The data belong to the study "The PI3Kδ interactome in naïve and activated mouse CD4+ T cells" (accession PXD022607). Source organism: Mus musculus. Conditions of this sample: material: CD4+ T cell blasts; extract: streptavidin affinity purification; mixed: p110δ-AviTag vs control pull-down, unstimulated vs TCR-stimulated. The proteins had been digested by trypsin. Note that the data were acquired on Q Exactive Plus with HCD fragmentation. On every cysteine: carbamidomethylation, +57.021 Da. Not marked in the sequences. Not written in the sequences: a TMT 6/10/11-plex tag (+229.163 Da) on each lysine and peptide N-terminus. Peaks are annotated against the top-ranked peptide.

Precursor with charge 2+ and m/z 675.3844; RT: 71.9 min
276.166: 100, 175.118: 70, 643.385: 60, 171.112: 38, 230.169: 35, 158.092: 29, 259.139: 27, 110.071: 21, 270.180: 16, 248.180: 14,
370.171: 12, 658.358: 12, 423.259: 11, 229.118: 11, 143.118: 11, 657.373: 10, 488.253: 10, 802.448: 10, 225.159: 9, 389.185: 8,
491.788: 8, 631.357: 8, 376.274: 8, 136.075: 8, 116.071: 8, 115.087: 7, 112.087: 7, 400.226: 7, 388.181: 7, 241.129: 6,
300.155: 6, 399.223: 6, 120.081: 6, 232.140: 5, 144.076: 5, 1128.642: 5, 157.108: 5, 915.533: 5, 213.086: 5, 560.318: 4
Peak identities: 175.12 y1 +R; 802.45 b5; 915.53 b6 +L; 157.11 y1-H2O; 158.09 y1-NH3; 643.39 precursor-CH4SO^2; 112.09 imm. R-NH3; 230.17 cleaved tag
Candidates, best first:
1. TTLEQLLM[+15.9949]R | strong
Modified residues: oxidation on M8; Molecular formula: C55[13C]4H105N14[15N]O18S; Precursor error: -3.3 ppm; From protein: Transformation/transcription domain-associated protein (Trrap, A0A1D5RLL4); Location: 1209-1217; Organism: Mus musculus; Observed mass: 1348.754 Da; Order not fixed by the main ion series: T1-Q5, L7-M8